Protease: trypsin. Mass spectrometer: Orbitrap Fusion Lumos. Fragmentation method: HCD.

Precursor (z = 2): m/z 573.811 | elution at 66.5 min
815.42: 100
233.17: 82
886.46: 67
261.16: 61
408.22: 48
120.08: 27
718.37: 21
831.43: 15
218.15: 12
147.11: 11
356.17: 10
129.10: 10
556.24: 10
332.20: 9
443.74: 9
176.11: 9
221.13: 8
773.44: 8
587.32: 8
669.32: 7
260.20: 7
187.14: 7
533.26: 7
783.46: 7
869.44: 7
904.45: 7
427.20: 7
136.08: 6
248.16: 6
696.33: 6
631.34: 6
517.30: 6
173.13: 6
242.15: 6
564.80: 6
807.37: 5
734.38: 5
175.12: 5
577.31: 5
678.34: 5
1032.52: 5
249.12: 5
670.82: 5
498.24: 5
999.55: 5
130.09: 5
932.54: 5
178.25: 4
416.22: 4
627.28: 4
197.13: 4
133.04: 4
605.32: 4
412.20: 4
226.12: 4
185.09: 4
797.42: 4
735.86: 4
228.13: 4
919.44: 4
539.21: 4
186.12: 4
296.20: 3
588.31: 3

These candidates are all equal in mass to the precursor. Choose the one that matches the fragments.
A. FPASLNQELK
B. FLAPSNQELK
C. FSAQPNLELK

FLAPSNQELK, option B. b and y ions with a match: 6 for A, 12 for B and 3 for C.

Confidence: very high, 99%
Peak assignments:
m/z 147.11: y1
m/z 260.20: y2
m/z 517.30: y4
m/z 631.34: y5
m/z 718.37: y6
m/z 815.42: y7
m/z 408.22: y7^2+
m/z 886.46: y8
m/z 443.74: y8^2+
m/z 999.55: y9
m/z 261.16: b2
m/z 332.20: b3
m/z 129.10: y1-H2O
m/z 130.09: y1-NH3
m/z 797.42: y7-H2O
m/z 869.44: y8-NH3
m/z 233.17: a2
m/z 564.80: precursor-H2O^2+
m/z 185.09: PS internal
m/z 556.24: PSNQE internal
m/z 669.32: PSNQEL internal
m/z 120.08: imm F